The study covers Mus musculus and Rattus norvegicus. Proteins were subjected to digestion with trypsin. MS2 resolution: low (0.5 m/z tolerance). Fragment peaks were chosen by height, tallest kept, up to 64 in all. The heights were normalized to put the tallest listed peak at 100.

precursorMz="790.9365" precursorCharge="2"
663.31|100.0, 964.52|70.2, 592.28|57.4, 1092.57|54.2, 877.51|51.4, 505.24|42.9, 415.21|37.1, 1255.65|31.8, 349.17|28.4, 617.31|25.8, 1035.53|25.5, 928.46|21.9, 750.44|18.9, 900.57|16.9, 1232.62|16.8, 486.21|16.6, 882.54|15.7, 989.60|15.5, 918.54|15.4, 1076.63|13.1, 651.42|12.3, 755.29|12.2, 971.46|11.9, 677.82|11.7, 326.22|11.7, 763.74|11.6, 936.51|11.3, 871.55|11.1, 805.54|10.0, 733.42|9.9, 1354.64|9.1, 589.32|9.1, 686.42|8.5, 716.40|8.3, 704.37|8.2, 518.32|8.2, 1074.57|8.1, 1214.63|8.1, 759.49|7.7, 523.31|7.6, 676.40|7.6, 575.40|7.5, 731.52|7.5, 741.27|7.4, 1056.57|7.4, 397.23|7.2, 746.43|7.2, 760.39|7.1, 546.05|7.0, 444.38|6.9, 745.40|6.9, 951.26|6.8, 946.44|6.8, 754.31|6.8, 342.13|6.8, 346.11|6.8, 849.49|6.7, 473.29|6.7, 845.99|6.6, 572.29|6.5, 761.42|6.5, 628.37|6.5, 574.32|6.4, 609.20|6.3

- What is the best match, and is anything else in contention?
  LIYRASTLASGVSSR
Assignment confidence: fairly confident

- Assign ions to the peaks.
  - 349.17: y3
- 505.24: y5
- 518.32: a4 or y11(2+)
- 574.32: y6-H2O
- 575.40: y6-NH3
- 589.32: a5
- 592.28: y6
- 617.31: b5
- 663.31: y7
- 676.40: a6
- 677.82: y13(2+)
- 686.42: b6-H2O
- 704.37: b6
- 759.49: y8-NH3
- 805.54: b7
- 877.51: y9
- 900.57: b8-H2O
- 918.54: b8
- 946.44: y10-H2O
- 964.52: y10
- 971.46: b9-H2O
- 989.60: b9
- 1035.53: y11
- 1076.63: b10
- 1214.63: b12-H2O
- 1232.62: b12
- 1354.64: y13